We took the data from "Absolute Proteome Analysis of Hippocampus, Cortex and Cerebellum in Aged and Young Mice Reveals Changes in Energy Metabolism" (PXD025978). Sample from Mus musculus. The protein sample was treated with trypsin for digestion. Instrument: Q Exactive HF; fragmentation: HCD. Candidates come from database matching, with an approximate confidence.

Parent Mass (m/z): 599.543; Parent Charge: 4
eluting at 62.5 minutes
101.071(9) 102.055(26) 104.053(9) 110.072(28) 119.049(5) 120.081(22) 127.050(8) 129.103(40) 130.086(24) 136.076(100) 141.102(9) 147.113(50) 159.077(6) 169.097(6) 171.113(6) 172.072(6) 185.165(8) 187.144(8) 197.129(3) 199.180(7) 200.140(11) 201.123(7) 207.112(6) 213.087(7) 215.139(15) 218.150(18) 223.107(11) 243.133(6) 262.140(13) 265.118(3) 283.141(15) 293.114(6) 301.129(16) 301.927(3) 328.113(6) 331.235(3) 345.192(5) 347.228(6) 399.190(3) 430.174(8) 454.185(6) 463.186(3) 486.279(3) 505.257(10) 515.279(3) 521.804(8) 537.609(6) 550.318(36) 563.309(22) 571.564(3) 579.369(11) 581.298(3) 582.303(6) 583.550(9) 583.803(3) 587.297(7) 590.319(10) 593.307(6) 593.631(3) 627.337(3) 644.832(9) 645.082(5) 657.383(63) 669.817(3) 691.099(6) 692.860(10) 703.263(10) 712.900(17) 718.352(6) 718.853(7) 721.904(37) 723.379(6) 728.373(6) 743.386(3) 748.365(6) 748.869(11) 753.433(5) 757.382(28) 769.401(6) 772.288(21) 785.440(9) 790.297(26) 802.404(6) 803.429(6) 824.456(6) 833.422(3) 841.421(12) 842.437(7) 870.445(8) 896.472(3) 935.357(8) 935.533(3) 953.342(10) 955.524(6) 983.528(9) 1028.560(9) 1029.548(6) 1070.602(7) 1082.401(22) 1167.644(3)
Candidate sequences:
#1 YHEGTDSYELTGLARGGEQLAK: 99%
Formula: C103H159N29O37
Monoisotopic mass: 2394.1452 Da
Source protein: V-type proton ATPase subunit D (Atp6v1d, P57746)
Location: 112-133
Species: Mus musculus
Neutral mass: 2394.143 Da
Termini: one end was not made by the enzyme
Stretches of unproven order: Y1-H2, G4-D6, L10-T11, L13-Q19
Fragment annotation:
| m/z | ion |
|---|---|
| 136.076 | immonium Y |
| 657.383 | y13++ |
| 147.113 | y1 |
| 129.103 | y1-H2O |
| 721.904 | y14++ |
| 550.318 | y11++ |
| 110.072 | immonium H |
| 102.055 | immonium E |
| 790.297 | b7 |
| 130.086 | y1-NH3 |
| 1082.401 | b9 |
| 772.288 | b7-H2O |
| 218.150 | y2 |
| 712.900 | y14-H2O++ |
| 301.129 | b2 |
| 215.139 | internal LT |
| 200.140 | y2-H2O |
| 703.263 | b6 |
| 101.071 | immonium Q |
| 187.144 | internal LT-CO |
| 430.174 | b3 |
| 935.357 | b8-H2O |
| 521.804 | y10++ |
| 201.123 | y2-NH3 |
| 803.429 | y15++ |
| 293.114 | internal YE |
| 243.133 | internal EL |
| 171.113 | internal GL |
| 159.077 | internal GT |
| 331.235 | y3 |
| 265.118 | internal YE-CO |
| 627.337 | y6-H2O |
| 197.129 | internal LT-H2O |